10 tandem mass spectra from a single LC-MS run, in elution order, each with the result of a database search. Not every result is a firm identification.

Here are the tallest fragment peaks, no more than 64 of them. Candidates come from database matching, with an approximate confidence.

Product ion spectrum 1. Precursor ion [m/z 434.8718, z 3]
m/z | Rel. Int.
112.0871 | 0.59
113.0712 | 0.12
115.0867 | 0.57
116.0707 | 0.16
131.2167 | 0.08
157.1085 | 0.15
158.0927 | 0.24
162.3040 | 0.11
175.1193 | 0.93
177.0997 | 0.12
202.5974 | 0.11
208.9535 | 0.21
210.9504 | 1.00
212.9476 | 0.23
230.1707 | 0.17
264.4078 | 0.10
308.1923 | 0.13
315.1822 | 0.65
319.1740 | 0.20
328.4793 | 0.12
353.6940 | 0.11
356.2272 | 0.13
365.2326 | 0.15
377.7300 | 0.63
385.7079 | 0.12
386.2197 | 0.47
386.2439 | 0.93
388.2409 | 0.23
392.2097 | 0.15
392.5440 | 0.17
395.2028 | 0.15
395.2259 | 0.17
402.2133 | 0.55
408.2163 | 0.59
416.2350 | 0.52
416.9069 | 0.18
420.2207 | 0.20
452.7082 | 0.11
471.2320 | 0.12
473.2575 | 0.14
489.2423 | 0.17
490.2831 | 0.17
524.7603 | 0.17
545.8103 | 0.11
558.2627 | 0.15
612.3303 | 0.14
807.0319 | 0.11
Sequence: [TMT6plex]-GEGRSS[Phospho]TGSR
Assignment confidence: 0.65
Runners-up: [TMT6plex]-GEGRS[Phospho]STGSR [0.20]; [TMT6plex]-GEGRSST[Phospho]GSR [0.10]
The fragments leave the site open.
Marked peaks for the first candidate:
imm R-NH3: 112.0871
y1-H2O: 157.1085
y1-NH3: 158.0927
y1: 175.1193
cleaved tag: 230.1707
b4^2+: 315.1822
y3: 319.1740
a2: 388.2409
y8-H3PO4^2+: 395.2028
precursor-H3PO4^3+: 402.2133
b2: 416.2350
y4: 420.2207
b3: 473.2575
y5-H3PO4: 489.2423
b4-NH3: 612.3303

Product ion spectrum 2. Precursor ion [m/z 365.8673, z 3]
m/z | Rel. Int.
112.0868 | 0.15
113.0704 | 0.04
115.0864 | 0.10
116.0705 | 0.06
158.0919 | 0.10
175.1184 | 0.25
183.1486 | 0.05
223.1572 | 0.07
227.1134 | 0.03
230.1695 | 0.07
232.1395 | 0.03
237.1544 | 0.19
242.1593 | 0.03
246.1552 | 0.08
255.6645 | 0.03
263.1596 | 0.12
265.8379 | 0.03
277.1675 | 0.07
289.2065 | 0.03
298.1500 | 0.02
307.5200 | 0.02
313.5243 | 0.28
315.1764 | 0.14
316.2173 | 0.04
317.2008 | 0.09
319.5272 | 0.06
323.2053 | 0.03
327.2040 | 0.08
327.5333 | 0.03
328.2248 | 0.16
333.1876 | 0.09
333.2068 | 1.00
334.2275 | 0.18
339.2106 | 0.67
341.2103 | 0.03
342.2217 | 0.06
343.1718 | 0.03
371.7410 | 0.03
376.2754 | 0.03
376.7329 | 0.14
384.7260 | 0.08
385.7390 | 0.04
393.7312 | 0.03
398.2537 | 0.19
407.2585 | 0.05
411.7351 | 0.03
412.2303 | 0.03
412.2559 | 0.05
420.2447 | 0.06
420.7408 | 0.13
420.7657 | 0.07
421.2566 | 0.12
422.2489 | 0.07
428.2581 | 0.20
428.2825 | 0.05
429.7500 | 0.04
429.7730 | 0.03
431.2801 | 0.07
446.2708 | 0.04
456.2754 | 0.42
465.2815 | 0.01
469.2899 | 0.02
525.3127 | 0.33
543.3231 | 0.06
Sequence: [TMT6plex]-SRPLS[Phospho]AR
Assignment confidence: 0.90
Modifications: a TMT 6/10/11-plex tag on the N-terminus and phosphorylation on S5; Mass error: +0.0 ppm; Share of listed intensity explained: 51%
Marked peaks:
imm R-NH3: 112.0868
y1-NH3: 158.0919
y1: 175.1184
cleaved tag: 230.1695
b2^2+: 237.1544
y2: 246.1552
y5-H3PO4^2+: 263.1596
b3-NH3^2+: 277.1675
a1: 289.2065
y3-H3PO4: 315.1764
b1: 317.2008
precursor-H3PO4^3+: 333.2068
y6-H3PO4^2+: 341.2103
b4^2+: 342.2217
b5-H3PO4^2+: 376.7329
b6-H3PO4^2+: 412.2559
y4-H3PO4: 428.2581
b2-NH3: 456.2754
y5-H3PO4: 525.3127

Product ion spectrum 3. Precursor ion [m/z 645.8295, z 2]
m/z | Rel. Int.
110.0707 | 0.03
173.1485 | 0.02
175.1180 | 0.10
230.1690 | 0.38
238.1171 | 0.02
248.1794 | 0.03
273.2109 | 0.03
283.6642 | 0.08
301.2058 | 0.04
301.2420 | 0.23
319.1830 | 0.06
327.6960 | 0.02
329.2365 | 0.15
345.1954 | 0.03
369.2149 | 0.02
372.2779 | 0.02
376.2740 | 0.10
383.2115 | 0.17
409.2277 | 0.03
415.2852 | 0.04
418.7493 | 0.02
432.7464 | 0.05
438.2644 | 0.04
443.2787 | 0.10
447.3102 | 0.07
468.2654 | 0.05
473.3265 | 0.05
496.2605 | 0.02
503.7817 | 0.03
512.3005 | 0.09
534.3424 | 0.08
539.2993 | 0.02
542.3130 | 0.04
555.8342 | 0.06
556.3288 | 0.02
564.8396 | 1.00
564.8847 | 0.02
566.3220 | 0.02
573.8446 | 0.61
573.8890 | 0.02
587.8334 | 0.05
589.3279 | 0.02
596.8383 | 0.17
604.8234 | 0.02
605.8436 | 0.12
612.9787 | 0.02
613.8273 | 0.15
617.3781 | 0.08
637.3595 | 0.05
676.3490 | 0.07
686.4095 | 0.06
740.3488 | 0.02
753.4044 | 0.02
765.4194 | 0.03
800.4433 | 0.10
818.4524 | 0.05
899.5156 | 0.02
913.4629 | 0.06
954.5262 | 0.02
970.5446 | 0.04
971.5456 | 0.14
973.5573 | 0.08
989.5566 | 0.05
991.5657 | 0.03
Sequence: [TMT6plex]-VNS[Phospho]M[Oxidation]SAK[TMT6plex]
Assignment confidence: 0.85
Modifications: a TMT 6/10/11-plex tag on the N-terminus, phosphorylation on S3, oxidation on M4 and a TMT 6/10/11-plex tag on K7; Mass error: -0.9 ppm; Share of listed intensity explained: 30%
Marked peaks:
cleaved tag: 230.1690
a1: 301.2420
b1: 329.2365
y1: 376.2740
a2: 415.2852
b2: 443.2787
y2: 447.3102
b3-H3PO4: 512.3005
y3: 534.3424
precursor-H3PO4^2+: 596.8383
precursor-CH4SO^2+: 613.8273
y4-CH4SO: 617.3781

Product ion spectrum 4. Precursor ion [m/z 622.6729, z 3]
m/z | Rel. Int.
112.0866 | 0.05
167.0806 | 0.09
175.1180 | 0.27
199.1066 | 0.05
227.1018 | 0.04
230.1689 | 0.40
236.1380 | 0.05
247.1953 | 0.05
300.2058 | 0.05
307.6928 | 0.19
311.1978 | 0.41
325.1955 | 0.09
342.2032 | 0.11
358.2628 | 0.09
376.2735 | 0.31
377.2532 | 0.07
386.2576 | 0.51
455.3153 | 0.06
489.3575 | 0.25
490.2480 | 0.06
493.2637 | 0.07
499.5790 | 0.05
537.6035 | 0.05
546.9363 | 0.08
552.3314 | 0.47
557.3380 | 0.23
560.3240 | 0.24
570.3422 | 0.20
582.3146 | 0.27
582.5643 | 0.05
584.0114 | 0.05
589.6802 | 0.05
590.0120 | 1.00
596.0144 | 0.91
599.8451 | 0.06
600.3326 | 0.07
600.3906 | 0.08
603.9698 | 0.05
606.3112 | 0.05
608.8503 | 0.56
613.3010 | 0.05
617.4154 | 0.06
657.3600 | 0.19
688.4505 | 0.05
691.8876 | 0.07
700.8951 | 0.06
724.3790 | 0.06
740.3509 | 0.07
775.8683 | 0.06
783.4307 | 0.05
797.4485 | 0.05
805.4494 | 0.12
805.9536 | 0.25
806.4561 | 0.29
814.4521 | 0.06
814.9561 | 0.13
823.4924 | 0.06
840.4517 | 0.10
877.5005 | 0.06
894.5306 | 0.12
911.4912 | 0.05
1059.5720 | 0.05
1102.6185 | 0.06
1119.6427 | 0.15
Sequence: unassigned

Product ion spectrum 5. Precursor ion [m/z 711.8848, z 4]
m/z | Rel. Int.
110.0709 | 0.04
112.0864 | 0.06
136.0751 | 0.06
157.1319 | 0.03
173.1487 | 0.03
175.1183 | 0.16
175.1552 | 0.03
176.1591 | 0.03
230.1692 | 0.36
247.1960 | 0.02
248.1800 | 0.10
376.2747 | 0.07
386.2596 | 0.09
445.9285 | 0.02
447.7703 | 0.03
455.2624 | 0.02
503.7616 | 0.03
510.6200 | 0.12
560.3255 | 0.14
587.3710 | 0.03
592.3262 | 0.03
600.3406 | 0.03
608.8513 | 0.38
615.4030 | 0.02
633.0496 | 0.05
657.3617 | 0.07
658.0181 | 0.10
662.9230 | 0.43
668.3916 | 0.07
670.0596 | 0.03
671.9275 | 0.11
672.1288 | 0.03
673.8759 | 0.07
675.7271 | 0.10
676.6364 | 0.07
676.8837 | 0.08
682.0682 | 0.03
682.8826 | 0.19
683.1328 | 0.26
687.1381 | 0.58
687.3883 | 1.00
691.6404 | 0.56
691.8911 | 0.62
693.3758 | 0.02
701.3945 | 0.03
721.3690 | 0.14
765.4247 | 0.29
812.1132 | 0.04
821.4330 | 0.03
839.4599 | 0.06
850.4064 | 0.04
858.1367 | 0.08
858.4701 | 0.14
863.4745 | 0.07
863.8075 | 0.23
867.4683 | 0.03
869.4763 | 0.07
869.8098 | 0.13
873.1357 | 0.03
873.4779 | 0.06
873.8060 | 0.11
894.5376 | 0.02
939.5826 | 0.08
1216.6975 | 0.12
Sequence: no confident match

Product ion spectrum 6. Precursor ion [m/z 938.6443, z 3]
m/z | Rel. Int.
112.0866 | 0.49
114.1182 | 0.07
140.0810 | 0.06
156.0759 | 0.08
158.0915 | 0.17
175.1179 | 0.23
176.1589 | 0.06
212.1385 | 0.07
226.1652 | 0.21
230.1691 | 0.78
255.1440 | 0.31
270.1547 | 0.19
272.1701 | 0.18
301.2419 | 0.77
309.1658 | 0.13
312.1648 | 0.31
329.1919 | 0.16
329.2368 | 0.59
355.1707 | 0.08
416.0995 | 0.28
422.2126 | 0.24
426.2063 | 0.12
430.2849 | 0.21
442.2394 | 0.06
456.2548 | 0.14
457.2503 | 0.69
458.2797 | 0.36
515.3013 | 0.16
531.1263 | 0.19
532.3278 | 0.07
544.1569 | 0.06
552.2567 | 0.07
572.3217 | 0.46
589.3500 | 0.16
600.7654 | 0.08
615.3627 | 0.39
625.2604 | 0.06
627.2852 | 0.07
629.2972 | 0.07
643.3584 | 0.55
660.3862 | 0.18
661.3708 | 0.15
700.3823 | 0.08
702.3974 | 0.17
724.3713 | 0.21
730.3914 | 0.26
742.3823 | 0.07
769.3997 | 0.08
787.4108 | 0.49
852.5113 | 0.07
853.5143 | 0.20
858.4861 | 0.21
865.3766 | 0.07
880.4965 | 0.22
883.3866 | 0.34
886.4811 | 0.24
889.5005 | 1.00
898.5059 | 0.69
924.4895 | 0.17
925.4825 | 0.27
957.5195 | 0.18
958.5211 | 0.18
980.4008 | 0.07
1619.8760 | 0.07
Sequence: not identified

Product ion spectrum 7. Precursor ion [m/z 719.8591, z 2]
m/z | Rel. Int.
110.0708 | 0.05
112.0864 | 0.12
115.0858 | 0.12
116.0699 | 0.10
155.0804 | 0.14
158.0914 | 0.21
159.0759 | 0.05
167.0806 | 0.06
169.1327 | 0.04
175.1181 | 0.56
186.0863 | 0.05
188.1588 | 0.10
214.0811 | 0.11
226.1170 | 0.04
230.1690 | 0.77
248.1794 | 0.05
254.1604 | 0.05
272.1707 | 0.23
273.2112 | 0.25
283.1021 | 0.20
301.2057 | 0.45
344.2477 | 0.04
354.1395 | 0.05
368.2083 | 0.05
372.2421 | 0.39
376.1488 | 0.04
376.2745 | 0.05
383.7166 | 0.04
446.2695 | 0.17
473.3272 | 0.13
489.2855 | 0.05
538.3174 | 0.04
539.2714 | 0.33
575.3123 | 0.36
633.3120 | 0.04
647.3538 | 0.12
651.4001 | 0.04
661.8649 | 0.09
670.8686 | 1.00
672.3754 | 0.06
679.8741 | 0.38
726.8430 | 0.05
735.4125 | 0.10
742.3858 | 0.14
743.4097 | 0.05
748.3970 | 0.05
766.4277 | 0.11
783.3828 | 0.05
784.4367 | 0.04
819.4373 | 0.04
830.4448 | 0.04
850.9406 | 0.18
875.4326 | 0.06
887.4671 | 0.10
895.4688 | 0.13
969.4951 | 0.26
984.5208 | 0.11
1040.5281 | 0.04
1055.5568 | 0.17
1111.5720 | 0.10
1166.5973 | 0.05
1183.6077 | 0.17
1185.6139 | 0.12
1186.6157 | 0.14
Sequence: [TMT6plex]-AAPS[Phospho]LDELSAR
Assignment confidence: 0.95
Modifications: a TMT 6/10/11-plex tag on the N-terminus and phosphorylation on S4; Mass error: -2.2 ppm; Share of listed intensity explained: 52%
Marked peaks:
imm R-NH3: 112.0864
y1-NH3: 158.0914
int SA: 159.0759
y1: 175.1181
cleaved tag: 230.1690
a1: 273.2112
b1: 301.2057
a2: 344.2477
b2: 372.2421
y4: 446.2695
b4-H3PO4: 538.3174
y5: 575.3123
b5-H3PO4: 651.4001
precursor-H3PO4^2+: 670.8686
b6-H3PO4: 766.4277
b7-H3PO4: 895.4688
y9-H3PO4: 969.4951
y10-H3PO4: 1040.5281

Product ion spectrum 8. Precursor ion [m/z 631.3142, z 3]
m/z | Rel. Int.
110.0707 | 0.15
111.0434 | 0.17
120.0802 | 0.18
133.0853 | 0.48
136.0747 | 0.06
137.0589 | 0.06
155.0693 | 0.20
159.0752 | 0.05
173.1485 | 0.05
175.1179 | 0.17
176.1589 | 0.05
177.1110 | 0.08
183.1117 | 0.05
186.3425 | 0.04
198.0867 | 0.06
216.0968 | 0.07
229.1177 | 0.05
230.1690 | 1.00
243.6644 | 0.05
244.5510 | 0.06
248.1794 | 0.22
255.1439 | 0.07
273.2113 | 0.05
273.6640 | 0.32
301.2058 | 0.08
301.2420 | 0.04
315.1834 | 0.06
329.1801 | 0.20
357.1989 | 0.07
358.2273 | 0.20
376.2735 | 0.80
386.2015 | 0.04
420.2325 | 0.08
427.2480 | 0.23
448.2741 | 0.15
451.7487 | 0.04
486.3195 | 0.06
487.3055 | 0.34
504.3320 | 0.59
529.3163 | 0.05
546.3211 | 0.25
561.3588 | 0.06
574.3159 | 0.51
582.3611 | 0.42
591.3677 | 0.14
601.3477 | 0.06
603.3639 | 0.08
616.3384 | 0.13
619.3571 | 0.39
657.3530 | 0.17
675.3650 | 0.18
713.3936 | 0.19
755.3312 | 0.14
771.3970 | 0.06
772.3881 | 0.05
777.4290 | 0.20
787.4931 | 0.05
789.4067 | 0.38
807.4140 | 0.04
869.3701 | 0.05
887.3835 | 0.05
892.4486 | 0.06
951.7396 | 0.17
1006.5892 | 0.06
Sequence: [TMT6plex]-AGS[Phospho]FTNLDGTDQK[TMT6plex]
Assignment confidence: 0.99
Modifications: a TMT 6/10/11-plex tag on the N-terminus, phosphorylation on S3 and a TMT 6/10/11-plex tag on K13; Mass error: +4.1 ppm; Share of listed intensity explained: 56%
Marked peaks:
imm F: 120.0802
int GT: 159.0752
int TN-H2O: 198.0867
int TN: 216.0968
int LD: 229.1177
cleaved tag: 230.1690
a1: 273.2113
b1: 301.2058
int TNL: 329.1801
b2: 358.2273
y1: 376.2735
b3-H3PO4: 427.2480
y2-H2O: 486.3195
y2-NH3: 487.3055
y2: 504.3320
b4-H3PO4: 574.3159
y3-H2O: 601.3477
y3: 619.3571
b5-H3PO4: 675.3650
b5-H2O: 755.3312
y5: 777.4290
b6-H3PO4: 789.4067
b6-H2O: 869.3701
b6: 887.3835
y6: 892.4486

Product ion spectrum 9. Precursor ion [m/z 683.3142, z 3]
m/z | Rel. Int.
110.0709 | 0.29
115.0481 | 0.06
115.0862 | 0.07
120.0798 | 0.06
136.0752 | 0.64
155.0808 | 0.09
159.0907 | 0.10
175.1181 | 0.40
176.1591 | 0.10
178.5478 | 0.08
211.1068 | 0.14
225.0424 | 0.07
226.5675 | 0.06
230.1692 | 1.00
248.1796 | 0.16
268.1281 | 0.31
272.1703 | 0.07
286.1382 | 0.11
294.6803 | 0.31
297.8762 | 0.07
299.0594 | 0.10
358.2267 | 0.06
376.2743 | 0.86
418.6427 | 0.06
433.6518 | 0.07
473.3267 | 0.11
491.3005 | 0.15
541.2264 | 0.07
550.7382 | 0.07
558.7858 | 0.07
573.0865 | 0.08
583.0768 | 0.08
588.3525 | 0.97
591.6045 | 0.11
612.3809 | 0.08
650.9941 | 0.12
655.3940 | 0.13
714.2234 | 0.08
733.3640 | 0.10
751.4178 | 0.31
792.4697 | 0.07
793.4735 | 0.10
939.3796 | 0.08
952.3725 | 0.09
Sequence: unassigned

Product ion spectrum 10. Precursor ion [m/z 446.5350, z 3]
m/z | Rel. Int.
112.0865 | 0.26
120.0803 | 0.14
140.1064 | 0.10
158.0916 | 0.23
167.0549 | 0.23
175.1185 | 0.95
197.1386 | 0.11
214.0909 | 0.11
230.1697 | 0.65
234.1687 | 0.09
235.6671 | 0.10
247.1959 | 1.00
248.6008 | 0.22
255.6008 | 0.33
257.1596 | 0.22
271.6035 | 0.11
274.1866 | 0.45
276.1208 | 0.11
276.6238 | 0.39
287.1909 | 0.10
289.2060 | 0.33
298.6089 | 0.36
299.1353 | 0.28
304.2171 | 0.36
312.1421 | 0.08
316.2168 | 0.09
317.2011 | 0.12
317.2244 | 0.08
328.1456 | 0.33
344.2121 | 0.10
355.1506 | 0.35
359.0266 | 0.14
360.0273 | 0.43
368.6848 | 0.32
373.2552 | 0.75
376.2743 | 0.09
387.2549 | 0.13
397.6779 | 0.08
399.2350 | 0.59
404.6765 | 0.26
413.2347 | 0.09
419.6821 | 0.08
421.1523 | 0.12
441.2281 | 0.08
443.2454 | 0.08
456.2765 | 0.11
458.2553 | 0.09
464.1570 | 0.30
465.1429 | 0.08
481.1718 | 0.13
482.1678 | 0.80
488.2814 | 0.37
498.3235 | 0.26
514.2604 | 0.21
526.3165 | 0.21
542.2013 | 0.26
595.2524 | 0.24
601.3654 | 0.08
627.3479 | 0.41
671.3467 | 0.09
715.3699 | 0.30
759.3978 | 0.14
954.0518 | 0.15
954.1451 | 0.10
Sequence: not identified

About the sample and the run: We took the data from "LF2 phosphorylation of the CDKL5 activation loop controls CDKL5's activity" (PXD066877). Material from Chlamydomonas reinhardtii was analysed. Sample details: method: TMT 6-plex, Q Exactive Plus. Proteolysis was carried out with trypsin. The fragmentation method was HCD.